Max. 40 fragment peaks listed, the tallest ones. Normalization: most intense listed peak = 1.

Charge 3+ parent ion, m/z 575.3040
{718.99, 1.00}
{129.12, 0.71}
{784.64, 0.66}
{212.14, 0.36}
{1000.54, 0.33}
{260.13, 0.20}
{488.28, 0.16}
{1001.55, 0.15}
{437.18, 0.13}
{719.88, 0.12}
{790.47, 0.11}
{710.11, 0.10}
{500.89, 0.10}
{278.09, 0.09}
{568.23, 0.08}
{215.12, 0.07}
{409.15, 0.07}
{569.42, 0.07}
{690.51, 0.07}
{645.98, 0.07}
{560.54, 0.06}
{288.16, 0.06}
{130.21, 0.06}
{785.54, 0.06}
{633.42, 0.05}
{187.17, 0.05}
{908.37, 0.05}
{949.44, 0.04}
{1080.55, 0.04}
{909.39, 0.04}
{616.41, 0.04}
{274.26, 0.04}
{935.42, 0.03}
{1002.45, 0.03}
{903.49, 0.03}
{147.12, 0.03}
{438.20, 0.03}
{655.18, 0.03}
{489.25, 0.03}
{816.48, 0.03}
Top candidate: (cam)-VMGNAGHPSSLKPIMK, 85%
Molecular formula: C74H126N22O21S2
Monoisotopic mass: 1722.8909 Da
Bond coverage: 11 of 15
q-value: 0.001
Precursor neutral mass: 1722.890 Da
Residues whose order the peaks leave open: A5-H7, S10-L11, P13-I14
Peak labels: 129.12: a1 or y1-H2O, 147.12: y1, 260.13: a2 or y2-H2O, 278.09: y2, 288.16: b2, 488.28: y4, 489.25: y4 M+1, 500.89: y9²⁺, 616.41: y5, 633.42: y12²⁺, 690.51: y13²⁺, 710.11: y14-H2O²⁺, 718.99: y14²⁺, 784.64: y15²⁺, 816.48: y7, 903.49: y8, 908.37: b9, 1000.54: y9, 1001.55: y9 M+1

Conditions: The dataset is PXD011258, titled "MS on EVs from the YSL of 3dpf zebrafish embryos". The analysed material came from Danio rerio. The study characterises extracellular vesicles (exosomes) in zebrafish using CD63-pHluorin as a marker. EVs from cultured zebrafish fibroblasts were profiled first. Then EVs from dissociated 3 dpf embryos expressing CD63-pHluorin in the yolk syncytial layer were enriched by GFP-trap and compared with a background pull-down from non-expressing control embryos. Recorded for this sample: material: extracellular vesicles. The protease here was trypsin. Fragment spectra were generated by HCD and measured on LTQ Orbitrap. Low-resolution MS/MS; allow 0.5 m/z on fragment masses.